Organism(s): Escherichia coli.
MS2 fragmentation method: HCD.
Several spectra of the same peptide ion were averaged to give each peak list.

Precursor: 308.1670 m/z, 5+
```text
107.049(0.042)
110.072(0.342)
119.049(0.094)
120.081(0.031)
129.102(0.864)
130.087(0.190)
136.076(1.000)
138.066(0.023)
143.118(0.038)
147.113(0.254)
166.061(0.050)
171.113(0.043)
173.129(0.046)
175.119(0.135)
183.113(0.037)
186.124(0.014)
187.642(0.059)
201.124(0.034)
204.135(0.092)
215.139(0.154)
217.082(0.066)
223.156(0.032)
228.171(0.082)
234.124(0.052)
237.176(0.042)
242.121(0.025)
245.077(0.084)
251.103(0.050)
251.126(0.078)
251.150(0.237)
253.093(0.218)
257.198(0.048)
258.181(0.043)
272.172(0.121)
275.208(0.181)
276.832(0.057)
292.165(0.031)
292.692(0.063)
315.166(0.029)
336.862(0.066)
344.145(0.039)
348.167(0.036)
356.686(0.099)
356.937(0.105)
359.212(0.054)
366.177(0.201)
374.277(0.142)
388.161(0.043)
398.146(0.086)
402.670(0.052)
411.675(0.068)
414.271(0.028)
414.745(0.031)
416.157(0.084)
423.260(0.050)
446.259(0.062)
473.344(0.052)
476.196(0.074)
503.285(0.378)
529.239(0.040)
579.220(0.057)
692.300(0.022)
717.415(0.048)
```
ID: LHDYYKDEVVKK
Probability correct: 99%
Modified residues: none
Molecular formula: C71H109N17O21
Share of listed intensity explained: 68%
Backbone bonds with an ion: 9 of 11
Labelled peaks: [(136.076, "Y immonium"), (129.102, "y1-H2O"), (110.072, "H immonium"), (147.113, "y1"), (251.150, "b2"), (253.093, "int(HD)"), (366.177, "b3"), (130.087, "y1-NH3"), (275.208, "y2"), (374.277, "y3"), (416.157, "int(HDY)"), (245.077, "int(DE)"), (228.171, "int(VK)"), (217.082, "int(DE-CO)"), (336.862, "y8+++"), (292.692, "y5-H2O++"), (187.642, "y3++"), (579.220, "int(HDYY)"), (359.212, "y6++"), (473.344, "y4"), (423.260, "y7++"), (257.198, "y2-H2O"), (717.415, "y6"), (258.181, "y2-NH3"), (237.176, "y4++"), (529.239, "b4"), (344.145, "int(DEV)"), (348.167, "b3-H2O"), (223.156, "a2"), (414.745, "y7-NH3++"), (292.165, "int(YK)"), (692.300, "b5")]